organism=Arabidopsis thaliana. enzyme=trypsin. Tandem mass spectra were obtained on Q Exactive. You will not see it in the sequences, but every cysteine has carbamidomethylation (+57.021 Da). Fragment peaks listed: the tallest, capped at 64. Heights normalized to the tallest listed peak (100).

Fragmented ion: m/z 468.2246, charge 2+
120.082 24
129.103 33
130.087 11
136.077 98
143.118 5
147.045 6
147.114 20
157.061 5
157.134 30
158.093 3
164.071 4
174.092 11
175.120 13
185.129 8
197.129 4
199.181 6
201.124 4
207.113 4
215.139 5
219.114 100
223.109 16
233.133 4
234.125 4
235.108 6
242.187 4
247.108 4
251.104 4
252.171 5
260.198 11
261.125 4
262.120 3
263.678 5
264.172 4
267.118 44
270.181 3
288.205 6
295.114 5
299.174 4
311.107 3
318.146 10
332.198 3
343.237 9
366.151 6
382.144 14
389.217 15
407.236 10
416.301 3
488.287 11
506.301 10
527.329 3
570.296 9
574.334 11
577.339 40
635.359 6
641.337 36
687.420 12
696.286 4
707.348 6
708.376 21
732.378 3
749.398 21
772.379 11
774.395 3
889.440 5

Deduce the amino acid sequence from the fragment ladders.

Precursor record: m/z 468.2246 | charge 2+ | neutral mass 934.435 Da.

In the y series, reading runs from the C-terminus and begins at water plus a proton (19.018):
y1 147.114: +128.096 = K
y2 260.198: +113.084 = L/I
y3 407.236: +147.038 = M(+15.99)
y4 570.296: +163.060 = Y
y5 641.337: +71.041 = A
y6 772.379: +131.042 = M
From the last y ion to the intact peptide (MH+): 163.06 = Y

The b ions, taken from the N-terminus, build up from a proton (1.007):
b2 295.114: +294.107 = a gap that may be F + M(+15.99), or M + Y (this step gives no order)
b3 366.151: +71.037 = A

Result: YMAYM(ox)LK, 934.429 Da (calculated). Note that the steps do not separate L from I.

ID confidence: confident
Peak annotations:
129.103 y1-H2O
130.087 y1-NH3
136.077 imm(Y)
147.114 y1
242.187 y2-H2O
260.198 y2
267.118 a2
295.114 b2
343.237 y3-CH4SO
366.151 b3
382.144 internal-AYM(ox)
407.236 y3
506.301 y4-CH4SO
570.296 y4
577.339 y5-CH4SO
641.337 y5
708.376 y6-CH4SO
772.379 y6